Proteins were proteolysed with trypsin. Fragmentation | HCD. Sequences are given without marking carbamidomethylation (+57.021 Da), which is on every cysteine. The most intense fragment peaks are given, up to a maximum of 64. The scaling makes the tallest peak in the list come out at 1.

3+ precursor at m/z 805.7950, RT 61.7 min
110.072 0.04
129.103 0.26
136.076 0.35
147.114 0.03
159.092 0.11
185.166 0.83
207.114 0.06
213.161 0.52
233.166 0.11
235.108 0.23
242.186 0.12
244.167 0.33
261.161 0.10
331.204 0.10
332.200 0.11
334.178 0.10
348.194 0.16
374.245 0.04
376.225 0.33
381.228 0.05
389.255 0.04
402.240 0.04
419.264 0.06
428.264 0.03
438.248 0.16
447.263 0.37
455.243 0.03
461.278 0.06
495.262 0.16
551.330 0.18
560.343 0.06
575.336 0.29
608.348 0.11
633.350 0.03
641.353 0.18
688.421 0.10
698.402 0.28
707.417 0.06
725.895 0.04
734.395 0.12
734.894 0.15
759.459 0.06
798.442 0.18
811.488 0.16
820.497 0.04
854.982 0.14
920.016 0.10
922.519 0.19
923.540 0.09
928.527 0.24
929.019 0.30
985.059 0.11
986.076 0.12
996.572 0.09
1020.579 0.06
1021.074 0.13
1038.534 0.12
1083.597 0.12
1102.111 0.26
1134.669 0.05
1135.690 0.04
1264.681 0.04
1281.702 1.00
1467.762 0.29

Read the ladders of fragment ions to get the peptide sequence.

The 3+ precursor ion, m/z 805.7950, has neutral mass 2414.363 Da.

y ions in order from the C-terminus, measured from water plus a proton (19.018):
y1 147.114: +128.096 = K
y2 244.167: +97.053 = P
y3 381.228: +137.061 = H
y4 438.248: +57.020 = G
y5 551.330: +113.082 = L/I
y6 698.402: +147.072 = F
y7 811.488: +113.086 = L/I
y9 996.572: +185.084 = a gap, perhaps A + N, or G + Q
y10 1083.597: +87.025 = S
y12 1281.702: +198.105 = a gap, perhaps P + T
Beyond the last y ion, up to the whole peptide (MH+): 1133.67 = a stretch that the mass alone does not identify

Starting from a proton (1.007), the b series reads from the N-terminus:
b2 213.161: +212.154 = a gap, perhaps L/I + V
b3 376.225: +163.064 = Y
b4 447.263: +71.038 = A
b5 560.343: +113.080 = L/I
b6 707.417: +147.074 = F
b7 820.497: +113.080 = L/I
b9 1134.669: +314.172 = a gap, perhaps K + W

Putting the steps together: [gap 212.154]YALFL[gap 314.172][gap 198.105]S[gap 185.084]LFLGHPK. This is not a full sequence. Read L as L or I.

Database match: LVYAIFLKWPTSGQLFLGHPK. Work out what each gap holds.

The gap of 212.154 is LV, calculated 212.152.
The gap of 314.172 is KW, calculated 314.174.
The gap of 198.105 is PT, calculated 198.100.
The gap of 185.084 is GQ, calculated 185.080.
Peptide mass: 2414.351 Da (calculated).

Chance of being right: 0.99
Fragment assignments:
* 110.072 = Imm-H
* 129.103 = y1-H2O
* 136.076 = Imm-Y
* 147.114 = y1
* 159.092 = Imm-W
* 185.166 = a2
* 207.114 = int YA-CO
* 213.161 = b2
* 233.166 = int IF-CO
* 235.108 = int YA
* 242.186 = int LK
* 244.167 = y2
* 261.161 = int IF
* 332.200 = int AIF
* 334.178 = int VYA
* 348.194 = int YAI
* 374.245 = int IFL
* 376.225 = b3
* 381.228 = y3
* 389.255 = int FLK
* 419.264 = a4
* 428.264 = int LKW
* 438.248 = y4
* 447.263 = b4
* 455.243 = int FLGH
* 495.262 = int YAIF
* 551.330 = y5
* 560.343 = b5
* 575.336 = int FLKW
* 641.353 = y12^2+
* 698.402 = y6
* 707.417 = b6
* 734.395 = y13^2+
* 734.894 = y13^2+ isotope
* 798.442 = y14^2+
* 811.488 = y7
* 820.497 = b7
* 854.982 = y15^2+
* 920.016 = y16-NH3^2+
* 922.519 = y8-NH3
* 928.527 = y16^2+
* 985.059 = y17^2+
* 996.572 = y9
* 1020.579 = y18^2+
* 1021.074 = y18^2+ isotope
* 1083.597 = y10
* 1102.111 = y19^2+
* 1134.669 = b9
* 1264.681 = y12-NH3
* 1281.702 = y12